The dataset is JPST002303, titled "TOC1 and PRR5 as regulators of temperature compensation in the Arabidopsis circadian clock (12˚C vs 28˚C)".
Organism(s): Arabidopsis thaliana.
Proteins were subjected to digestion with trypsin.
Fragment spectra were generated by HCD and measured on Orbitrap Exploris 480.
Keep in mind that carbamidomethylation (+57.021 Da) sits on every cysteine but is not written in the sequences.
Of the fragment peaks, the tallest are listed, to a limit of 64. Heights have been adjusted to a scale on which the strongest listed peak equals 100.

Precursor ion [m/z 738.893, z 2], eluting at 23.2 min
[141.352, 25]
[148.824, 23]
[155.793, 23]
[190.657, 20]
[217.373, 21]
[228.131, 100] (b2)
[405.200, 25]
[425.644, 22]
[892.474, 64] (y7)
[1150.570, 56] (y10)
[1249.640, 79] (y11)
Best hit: VQVGNSPVYKTER
Estimated probability: 0.90
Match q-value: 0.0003
Neutral mass: 1475.771 Da